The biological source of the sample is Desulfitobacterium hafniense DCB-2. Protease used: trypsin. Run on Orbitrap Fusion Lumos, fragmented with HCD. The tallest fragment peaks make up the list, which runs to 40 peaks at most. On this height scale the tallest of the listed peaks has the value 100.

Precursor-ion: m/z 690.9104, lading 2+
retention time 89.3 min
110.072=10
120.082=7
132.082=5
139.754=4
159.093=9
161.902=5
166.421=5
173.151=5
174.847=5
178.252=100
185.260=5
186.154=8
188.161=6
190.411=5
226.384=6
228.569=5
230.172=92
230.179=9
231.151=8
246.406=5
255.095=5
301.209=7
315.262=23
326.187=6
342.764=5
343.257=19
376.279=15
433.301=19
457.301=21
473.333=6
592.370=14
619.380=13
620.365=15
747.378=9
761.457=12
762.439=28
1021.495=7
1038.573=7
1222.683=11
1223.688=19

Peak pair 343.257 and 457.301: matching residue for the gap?
Measured gap 114.044 versus residue mass 114.043: a match to asparagine (N).

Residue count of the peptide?
Residue count: 8.

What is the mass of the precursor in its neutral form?
1379.806 Da, obtained as 2 × (m/z − 1.00728).

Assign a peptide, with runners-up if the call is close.
[TMT6plex]-LNYAAWGK[TMT6plex]
Reliability: very high

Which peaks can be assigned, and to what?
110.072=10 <unassigned>
120.082=7 <unassigned>
132.082=5 <unassigned>
139.754=4 <unassigned>
159.093=9 <imm(W)>
161.902=5 <unassigned>
166.421=5 <unassigned>
173.151=5 <unassigned>
174.847=5 <unassigned>
178.252=100 <unassigned>
185.260=5 <unassigned>
186.154=8 <unassigned>
188.161=6 <unassigned>
190.411=5 <unassigned>
226.384=6 <unassigned>
228.569=5 <unassigned>
230.172=92 <whole tag>
230.179=9 <unassigned>
231.151=8 <unassigned>
246.406=5 <unassigned>
255.095=5 <unassigned>
301.209=7 <unassigned>
315.262=23 <a1>
326.187=6 <unassigned>
342.764=5 <unassigned>
343.257=19 <b1>
376.279=15 <y1>
433.301=19 <y2>
457.301=21 <b2>
473.333=6 <unassigned>
592.370=14 <a3>
619.380=13 <y3>
620.365=15 <b3>
747.378=9 <unassigned>
761.457=12 <y5>
762.439=28 <b5>
1021.495=7 <unassigned>
1038.573=7 <y7>
1222.683=11 <unassigned>
1223.688=19 <unassigned>

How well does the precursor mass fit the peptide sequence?
Referenced to the computed m/z of 690.9056, the error is +6.9 ppm.

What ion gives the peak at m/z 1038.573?
The peak at m/z 1038.573 is the ion y7, which here means the last 7 residues (NYAAWGK), charge 1+.

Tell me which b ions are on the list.
b1, b2, b3 and b5.